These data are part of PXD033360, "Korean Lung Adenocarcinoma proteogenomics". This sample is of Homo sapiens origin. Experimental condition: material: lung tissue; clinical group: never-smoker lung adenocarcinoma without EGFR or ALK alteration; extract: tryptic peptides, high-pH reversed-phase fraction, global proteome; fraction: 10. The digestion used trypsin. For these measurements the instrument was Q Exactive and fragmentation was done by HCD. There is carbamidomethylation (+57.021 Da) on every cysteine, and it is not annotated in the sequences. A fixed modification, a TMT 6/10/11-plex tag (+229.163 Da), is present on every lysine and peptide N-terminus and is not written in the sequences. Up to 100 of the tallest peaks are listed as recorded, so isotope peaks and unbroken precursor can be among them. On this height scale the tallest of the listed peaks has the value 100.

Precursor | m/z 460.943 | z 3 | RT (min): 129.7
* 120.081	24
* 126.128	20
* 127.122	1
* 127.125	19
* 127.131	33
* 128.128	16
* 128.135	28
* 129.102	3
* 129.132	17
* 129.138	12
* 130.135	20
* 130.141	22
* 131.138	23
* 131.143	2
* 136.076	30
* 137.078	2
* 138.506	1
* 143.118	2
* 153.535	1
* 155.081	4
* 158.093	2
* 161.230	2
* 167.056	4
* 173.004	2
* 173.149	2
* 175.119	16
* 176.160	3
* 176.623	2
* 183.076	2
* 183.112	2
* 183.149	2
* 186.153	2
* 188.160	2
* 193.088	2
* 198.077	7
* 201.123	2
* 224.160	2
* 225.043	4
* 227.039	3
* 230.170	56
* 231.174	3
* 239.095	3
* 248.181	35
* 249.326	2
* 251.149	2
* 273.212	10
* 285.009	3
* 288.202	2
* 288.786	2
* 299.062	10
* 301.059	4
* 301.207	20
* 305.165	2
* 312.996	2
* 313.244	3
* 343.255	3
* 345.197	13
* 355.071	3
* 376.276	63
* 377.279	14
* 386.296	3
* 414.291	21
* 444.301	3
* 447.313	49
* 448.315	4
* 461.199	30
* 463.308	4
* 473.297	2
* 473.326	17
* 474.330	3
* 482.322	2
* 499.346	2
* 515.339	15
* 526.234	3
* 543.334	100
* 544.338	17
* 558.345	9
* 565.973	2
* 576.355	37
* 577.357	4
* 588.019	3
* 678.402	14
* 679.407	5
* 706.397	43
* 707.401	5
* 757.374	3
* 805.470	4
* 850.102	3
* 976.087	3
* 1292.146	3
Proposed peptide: ALEYVEAK - very high, 99%
Formula: C58[13C]8H107N11[15N]2O18
Theoretical neutral mass: 1379.8066 Da
Share of listed intensity explained: 74%
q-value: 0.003
Protein: Protein RRP5 homolog (PDCD11, Q14690)
Position in protein: 1858-1865
Observed mass: 1379.807 Da
Annotation: 376.28 y_1, 447.31 y_2, 224.16 y_2^2+, 576.36 y_3, 301.21 b_1, 414.29 b_2, 543.33 b_3, 706.40 b_4, 805.47 b_5, 558.35 y_3-H2O, 273.21 a_1, 386.30 a_2, 515.34 a_3, 678.40 a_4, 136.08 Imm-Y, 230.17 cleaved tag, 126.13 tag reporter, 127.12 tag reporter, 127.13 tag reporter, 127.13 tag reporter, 128.13 tag reporter, 128.14 tag reporter, 129.13 tag reporter, 129.14 tag reporter, 130.14 tag reporter, 130.14 tag reporter, 131.14 tag reporter, 131.14 tag reporter, 137.08 Imm-Y isotope, 231.17 cleaved tag isotope, 377.28 y_1 isotope, 448.32 y_2 isotope, 544.34 b_3 isotope, 577.36 y_3 isotope, 679.41 a_4 isotope, 707.40 b_4 isotope